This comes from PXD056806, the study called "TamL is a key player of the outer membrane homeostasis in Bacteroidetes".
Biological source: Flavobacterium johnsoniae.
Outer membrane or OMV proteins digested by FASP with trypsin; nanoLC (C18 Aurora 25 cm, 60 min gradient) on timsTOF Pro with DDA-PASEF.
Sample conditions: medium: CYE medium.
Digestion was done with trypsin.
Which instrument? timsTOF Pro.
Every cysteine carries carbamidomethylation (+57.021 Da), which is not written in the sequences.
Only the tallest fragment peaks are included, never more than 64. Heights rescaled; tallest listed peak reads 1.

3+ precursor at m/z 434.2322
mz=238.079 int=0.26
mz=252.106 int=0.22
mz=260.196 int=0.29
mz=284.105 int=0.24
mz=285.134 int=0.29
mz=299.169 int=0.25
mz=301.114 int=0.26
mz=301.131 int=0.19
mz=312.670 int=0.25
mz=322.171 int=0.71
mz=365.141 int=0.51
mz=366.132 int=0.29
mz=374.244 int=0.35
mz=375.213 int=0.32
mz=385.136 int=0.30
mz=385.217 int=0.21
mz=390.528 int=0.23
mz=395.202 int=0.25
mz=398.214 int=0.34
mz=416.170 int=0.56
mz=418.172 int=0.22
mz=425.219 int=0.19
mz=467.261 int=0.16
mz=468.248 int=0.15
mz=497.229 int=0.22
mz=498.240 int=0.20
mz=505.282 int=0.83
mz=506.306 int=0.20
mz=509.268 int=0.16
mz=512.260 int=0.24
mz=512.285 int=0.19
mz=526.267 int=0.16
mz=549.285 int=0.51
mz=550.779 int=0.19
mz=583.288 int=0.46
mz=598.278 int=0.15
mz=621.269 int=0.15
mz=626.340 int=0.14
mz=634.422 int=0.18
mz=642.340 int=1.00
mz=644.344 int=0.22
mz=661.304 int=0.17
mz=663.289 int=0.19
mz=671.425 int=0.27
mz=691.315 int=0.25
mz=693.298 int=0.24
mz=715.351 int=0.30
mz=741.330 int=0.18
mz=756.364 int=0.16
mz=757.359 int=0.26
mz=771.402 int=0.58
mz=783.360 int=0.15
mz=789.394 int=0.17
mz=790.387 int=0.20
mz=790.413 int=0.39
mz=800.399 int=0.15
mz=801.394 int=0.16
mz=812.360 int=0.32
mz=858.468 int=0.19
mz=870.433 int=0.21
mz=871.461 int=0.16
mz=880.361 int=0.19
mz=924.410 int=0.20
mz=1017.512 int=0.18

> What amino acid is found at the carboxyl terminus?
K, lysine.

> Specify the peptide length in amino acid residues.
Residue count: 11.

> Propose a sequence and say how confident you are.
VNANLFHMNLK (prob. 95%)

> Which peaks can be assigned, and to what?
260.196 (y2), 374.244 (y3), 395.202 (y6^2+), 505.282 (y4), 512.285 (b5), 642.340 (y5), 789.394 (y6)

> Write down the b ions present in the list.
b5.

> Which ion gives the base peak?
m/z 642.340, ion y5, the last 5 residues (HMNLK), charge 1+.

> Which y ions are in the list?
y2, y3, y4, y5 and y6.